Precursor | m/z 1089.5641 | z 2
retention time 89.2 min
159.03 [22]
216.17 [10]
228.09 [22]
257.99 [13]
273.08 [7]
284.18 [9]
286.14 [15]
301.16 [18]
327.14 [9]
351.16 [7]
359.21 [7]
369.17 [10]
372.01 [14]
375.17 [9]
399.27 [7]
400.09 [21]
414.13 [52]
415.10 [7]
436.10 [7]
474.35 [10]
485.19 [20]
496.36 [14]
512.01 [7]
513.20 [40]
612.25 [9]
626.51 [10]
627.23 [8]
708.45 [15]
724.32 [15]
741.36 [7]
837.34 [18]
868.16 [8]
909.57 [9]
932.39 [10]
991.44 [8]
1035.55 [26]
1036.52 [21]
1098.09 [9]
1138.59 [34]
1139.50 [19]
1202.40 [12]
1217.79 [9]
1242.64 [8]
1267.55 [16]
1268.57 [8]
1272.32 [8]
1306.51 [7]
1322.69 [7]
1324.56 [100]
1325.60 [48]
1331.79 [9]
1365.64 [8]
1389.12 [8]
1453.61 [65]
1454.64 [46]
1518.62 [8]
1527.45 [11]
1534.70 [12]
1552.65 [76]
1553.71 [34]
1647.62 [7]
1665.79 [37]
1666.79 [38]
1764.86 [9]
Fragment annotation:
375.17  y3 +VTR
474.35  y4 +V
724.32  y6 +SY
1035.55  y9 +PTL
1138.59  y10 +C
1267.55  y11 +E
1324.56  y12 +G
1453.61  y13 +E
1552.65  y14 +V
1665.79  y15 +I
1764.86  y16 +V
228.09  b2 +LN
414.13  b3 +W
513.20  b4 +V
257.99  y2-H2O
1306.51  y12-H2O
1534.70  y14-H2O
1647.62  y15-H2O
708.45  b6-NH3
485.19  a4
837.34  b7-NH3 or y7
159.03  immonium W
415.10  b3 iso1
1036.52  y9 iso1
1139.50  y10 iso1
1268.57  y11 iso1
1325.60  y12 iso1
1553.71  y14 iso1
1666.79  y15 iso1
Peptide call: LNWVIVEGECPTLSYVVTR [high]
Modified residues: none | Error: -2.5 ppm | Protein's organism: Homo sapiens | Observed mass: 2177.114 Da | Residues whose order the peaks leave open: L1-N2, P11-L13, S14-Y15, V17-R19

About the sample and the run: Origin (species): Homo sapiens. Label-free proteomic profiling of healthy human skeletal muscle biopsies from two groups, to describe molecular differences in muscle under physiological conditions. The proteomes of the two groups were compared as part of a combined morphological, transcriptomic and proteomic study. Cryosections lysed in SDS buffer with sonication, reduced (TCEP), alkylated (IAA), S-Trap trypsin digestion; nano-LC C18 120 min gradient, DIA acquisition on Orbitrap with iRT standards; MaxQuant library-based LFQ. Experimental condition: material: skeletal muscle biopsy; clinical group: healthy (no neuromuscular disorder); extract: whole tissue protein lysate, tryptic digest. The proteins were cleaved with trypsin. MS/MS on Orbitrap Fusion Lumos, fragmentation by HCD. MS2 resolution: low (0.5 m/z tolerance).